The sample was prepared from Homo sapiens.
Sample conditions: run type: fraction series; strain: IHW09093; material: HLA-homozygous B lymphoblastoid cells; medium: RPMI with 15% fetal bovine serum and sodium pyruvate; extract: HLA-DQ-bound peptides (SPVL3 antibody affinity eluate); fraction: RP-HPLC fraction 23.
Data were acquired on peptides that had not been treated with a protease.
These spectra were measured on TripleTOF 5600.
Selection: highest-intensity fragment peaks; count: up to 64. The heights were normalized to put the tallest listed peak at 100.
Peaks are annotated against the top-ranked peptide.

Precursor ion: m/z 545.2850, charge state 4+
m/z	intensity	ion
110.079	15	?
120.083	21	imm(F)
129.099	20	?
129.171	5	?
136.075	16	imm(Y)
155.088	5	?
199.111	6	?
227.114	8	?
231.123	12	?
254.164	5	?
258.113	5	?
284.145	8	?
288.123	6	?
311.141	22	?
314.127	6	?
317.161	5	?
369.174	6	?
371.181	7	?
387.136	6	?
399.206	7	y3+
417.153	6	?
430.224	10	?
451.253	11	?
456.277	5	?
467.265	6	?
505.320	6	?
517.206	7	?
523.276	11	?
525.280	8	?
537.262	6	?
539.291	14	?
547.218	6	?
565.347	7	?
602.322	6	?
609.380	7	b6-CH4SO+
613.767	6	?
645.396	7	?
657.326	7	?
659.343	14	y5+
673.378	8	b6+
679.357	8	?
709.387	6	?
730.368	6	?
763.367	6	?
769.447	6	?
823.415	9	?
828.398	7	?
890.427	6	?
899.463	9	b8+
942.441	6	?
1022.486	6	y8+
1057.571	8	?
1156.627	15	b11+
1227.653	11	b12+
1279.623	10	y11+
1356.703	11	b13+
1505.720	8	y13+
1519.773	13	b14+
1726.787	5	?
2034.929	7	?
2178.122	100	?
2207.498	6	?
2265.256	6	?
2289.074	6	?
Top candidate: LRKM(+15.99)GAPESGLAEYLFDKH
Posterior probability: 0.90
Theoretical neutral mass: 2177.0939 Da
Mass error: +7.8 ppm
Bond coverage: 7 of 18
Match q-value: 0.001
Protein: Ferritin heavy chain (FTH1, P02794)
Position in protein: 156-174
Observed mass: 2177.111 Da
Order taken from the database: L1-A6, P7-E8, S9-L11, L15-F16, D17-H19